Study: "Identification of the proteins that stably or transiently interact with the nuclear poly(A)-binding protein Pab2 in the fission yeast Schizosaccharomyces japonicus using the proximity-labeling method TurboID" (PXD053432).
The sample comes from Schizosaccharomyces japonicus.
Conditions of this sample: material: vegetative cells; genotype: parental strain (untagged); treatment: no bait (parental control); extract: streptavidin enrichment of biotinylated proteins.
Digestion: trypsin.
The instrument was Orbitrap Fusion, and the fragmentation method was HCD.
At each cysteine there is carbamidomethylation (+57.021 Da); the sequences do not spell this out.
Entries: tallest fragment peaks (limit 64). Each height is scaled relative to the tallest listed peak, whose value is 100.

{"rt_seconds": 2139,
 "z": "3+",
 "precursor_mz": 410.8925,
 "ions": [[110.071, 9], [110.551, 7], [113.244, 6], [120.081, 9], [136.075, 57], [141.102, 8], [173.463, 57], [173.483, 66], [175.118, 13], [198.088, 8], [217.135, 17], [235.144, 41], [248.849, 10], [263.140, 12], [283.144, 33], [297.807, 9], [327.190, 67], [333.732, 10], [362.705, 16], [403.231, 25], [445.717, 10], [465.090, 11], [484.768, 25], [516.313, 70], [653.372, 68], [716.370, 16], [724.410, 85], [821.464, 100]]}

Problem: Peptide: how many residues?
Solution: 10 residues.

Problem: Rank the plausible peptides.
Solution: VYFPAHIVER [near certain]

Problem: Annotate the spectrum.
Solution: 175.118 y1, 403.231 y3, 516.313 y4, 653.372 y5, 327.190 y5^2+, 724.410 y6, 362.705 y6^2+, 821.464 y7, 484.768 y8^2+, 263.140 b2, 235.144 a2, 110.071 Imm-H, 120.081 Imm-F, 136.075 Imm-Y

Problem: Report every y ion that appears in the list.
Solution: y1, y3, y4, y5, y6, y7 and y8.